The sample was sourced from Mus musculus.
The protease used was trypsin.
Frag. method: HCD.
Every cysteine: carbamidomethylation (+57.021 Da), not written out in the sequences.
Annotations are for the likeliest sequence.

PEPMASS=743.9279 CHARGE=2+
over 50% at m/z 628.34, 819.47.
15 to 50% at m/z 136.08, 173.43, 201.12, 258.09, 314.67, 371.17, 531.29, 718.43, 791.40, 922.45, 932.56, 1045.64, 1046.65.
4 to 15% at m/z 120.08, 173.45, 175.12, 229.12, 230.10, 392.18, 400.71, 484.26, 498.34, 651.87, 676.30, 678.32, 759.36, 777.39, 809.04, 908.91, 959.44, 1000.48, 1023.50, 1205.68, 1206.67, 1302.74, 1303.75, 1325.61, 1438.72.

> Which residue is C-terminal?
It is arginine (R).

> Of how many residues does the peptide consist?
Length: 13 residues.

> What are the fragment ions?
136.08: Imm-Y | 175.12: y1 | 371.17: int(LPC) | 484.26: int(LPCL) | 498.34: y4 | 651.87: y11++ | 718.43: y6 | 819.47: y7 | 932.56: y8 | 1045.64: y9 | 1205.68: y10 | 1206.67: y10 iso1 | 1302.74: y11 | 1303.75: y11 iso1

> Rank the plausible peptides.
ALPCLITGYPILR
Posterior probability: 99%

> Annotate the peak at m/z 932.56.
The signal at m/z 932.56 corresponds to y8, namely the last 8 residues (ITGYPILR), charge 1+.

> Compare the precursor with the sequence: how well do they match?
From the calculated m/z, 743.9262, an error of +2.3 ppm follows.

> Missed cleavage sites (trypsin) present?
Zero missed sites.